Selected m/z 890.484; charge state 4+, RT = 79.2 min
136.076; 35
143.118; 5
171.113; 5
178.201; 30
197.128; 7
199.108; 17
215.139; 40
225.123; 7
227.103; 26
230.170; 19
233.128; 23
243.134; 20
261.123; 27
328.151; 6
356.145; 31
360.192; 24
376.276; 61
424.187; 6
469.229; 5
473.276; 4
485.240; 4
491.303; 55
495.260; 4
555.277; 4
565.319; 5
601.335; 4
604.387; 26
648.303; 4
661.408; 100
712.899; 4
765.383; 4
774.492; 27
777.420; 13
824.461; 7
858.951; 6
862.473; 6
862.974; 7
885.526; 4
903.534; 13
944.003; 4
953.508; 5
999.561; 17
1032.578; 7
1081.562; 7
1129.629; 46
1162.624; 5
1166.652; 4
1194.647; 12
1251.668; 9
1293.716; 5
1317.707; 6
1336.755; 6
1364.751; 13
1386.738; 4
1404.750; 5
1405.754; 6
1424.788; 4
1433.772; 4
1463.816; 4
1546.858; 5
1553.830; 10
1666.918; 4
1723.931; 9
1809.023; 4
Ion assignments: 376.276 y1+ +K[TMT6plex], 491.303 y2+ +D, 604.387 y3+ +L, 661.408 y4+ +G, 774.492 y5+ +L, 903.534 y6+ +E, 1032.578 y7+ +E, 1129.629 y8+ +P, 565.319 y8++, 1317.707 y10+ +ST, 243.134 b2+ +EI, 765.383 b6+, 1404.750 b11+, 885.526 y6-H2O+, 225.123 b2-H2O+, 485.240 b4-H2O+, 648.303 b5-H2O+, 1386.738 b11-H2O+, 215.139 a2+, 143.118 int. LG-CO, 171.113 int. LG, 199.108 int. PT, 227.103 int. PE, 233.128 int. YP-CO, 261.123 int. YP, 328.151 int. TPE, 356.145 int. PEE, 360.192 int. PYV, 424.187 int. YPY, 469.229 int. PEEL, 473.276 int. PYVI, 555.277 int. PTLNE, 601.335 int. PYVIQ, 136.076 immonium Y, 230.170 whole tag, 1405.754 b11+ isotope
Candidates, best first: {"EIYPYVIQELRPTLNELGISTPEELGLDK[TMT6plex]": 0.90}
PTMs: a TMT 6/10/11-plex tag on K29 | Chemical formula: C159[13C]4H261N36[15N]O51 | Bond coverage: 12 of 28 | From protein: Cytochrome c oxidase subunit 5A, mitochondrial (Cox5a, P12787) | Position in protein: 117-145 | Taxon: Mus musculus | Order not shown by the fragments: E1-I2, Y3-V6, I7-R11, P12-I19, S20-T21

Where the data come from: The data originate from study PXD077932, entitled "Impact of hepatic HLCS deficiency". Origin (species): Mus musculus. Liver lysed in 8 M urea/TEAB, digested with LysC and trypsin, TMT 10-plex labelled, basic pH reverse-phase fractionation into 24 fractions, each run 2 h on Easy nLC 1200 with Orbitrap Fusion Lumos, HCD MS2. Digestion of the proteins employed trypsin. Instrument and fragmentation method: Orbitrap Fusion Lumos, HCD.